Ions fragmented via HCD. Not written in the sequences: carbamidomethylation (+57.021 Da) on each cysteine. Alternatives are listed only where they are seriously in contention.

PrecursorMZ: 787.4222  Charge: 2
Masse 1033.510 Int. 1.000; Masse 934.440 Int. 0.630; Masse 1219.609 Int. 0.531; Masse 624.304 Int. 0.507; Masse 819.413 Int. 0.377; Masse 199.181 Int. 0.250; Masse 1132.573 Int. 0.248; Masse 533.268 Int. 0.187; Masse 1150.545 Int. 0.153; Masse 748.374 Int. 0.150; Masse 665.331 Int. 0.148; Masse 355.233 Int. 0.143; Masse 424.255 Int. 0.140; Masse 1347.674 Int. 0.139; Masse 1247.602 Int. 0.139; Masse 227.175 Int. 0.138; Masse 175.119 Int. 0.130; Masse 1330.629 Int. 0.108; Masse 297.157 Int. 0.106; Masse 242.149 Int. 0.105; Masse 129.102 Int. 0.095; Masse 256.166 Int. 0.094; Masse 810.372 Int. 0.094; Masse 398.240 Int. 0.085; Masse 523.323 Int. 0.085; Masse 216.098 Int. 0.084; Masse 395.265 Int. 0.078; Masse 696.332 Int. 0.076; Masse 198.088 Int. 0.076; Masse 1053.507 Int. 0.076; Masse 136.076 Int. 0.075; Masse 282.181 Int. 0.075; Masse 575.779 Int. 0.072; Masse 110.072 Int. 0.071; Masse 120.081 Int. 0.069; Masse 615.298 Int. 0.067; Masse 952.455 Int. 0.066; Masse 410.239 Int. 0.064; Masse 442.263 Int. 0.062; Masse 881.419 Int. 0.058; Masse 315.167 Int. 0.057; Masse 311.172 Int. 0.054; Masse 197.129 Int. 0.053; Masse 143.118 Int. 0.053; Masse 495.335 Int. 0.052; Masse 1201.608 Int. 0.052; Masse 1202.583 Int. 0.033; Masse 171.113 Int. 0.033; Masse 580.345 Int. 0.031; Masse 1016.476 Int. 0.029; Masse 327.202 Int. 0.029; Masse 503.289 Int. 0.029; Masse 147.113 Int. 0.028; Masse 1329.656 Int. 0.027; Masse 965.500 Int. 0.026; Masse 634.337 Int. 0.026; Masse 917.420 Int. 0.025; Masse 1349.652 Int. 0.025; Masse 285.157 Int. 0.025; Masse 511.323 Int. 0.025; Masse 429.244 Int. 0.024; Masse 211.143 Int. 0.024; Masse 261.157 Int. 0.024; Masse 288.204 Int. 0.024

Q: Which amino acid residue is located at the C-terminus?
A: Arginine [R].

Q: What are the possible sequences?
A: {"LLQSVVDANMNTLR": "almost certain"}

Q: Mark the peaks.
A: 175.12 is y(1); 198.09 is int QS-H2O; 199.18 is a(2); 216.10 is int QS; 227.18 is b(2); 242.15 is int LQ; 288.20 is y(2); 297.16 is int QSV-H2O; 315.17 is int QSV; 355.23 is b(3); 424.26 is b(4)-H2O; 442.26 is b(4); 503.29 is y(4); 523.32 is b(5)-H2O; 634.34 is y(5); 665.33 is y(12)-H2O++; 748.37 is y(6); 819.41 is y(7); 917.42 is y(8)-NH3; 934.44 is y(8); 1016.48 is y(9)-NH3; 1033.51 is y(9); 1132.57 is y(10); 1201.61 is y(11)-H2O; 1202.58 is y(11)-NH3; 1219.61 is y(11); 1329.66 is y(12)-H2O; 1330.63 is y(12)-NH3; 1347.67 is y(12)

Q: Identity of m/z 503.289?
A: What appears at m/z 503.289 is y(4), namely the last 4 residues (NTLR), charge 1+.